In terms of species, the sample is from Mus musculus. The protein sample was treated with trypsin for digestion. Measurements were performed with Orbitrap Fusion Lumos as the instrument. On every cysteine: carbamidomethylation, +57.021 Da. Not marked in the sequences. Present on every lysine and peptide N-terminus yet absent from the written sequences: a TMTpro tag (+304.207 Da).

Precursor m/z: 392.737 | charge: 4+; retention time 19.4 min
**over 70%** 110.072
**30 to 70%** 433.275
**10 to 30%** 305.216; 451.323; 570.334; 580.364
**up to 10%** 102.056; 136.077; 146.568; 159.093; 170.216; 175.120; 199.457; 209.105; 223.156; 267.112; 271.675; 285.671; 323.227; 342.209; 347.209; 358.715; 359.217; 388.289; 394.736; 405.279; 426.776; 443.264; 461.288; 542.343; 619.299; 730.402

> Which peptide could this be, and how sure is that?
QHLPAHEK, near certain

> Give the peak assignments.
451.323 is y1 | 580.364 is y2 | 359.217 is y3++ | 394.736 is y4++ | 443.264 is y5++ | 433.275 is b1 | 570.334 is b2 | 285.671 is b2++ | 342.209 is b3++ | 405.279 is a1 | 542.343 is a2 | 209.105 is int AH | 267.112 is int HE | 102.056 is immonium E | 110.072 is immonium H | 305.216 is tag ion

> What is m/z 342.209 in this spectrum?
Identity of m/z 342.209: b3++ - the first 3 residues (QHL), charge 2+.

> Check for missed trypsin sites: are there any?
None.

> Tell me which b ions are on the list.
b1, b2 and b3.

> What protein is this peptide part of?
Circadian locomoter output cycles protein kaput (Clock, O08785), residues 465 to 472.